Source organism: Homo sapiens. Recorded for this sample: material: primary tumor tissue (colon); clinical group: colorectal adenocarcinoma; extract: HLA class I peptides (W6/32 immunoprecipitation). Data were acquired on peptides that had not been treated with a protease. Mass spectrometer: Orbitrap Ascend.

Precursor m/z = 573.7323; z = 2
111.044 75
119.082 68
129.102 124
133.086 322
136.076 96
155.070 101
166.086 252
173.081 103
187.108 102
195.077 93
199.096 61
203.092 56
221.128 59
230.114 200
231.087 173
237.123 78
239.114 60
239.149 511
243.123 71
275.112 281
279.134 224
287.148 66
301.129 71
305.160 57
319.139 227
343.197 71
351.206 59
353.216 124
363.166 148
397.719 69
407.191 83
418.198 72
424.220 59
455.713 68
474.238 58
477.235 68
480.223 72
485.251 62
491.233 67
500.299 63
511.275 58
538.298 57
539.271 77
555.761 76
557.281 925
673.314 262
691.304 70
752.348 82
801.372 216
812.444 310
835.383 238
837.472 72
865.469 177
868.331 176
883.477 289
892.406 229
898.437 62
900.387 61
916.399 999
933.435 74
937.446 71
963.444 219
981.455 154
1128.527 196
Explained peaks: 279.134 -> y2 +PY, 301.129 -> b2 +YH, 868.331 -> b7, 136.076 -> imm(Y)
What it could be:
* YHSGYEMPY 75%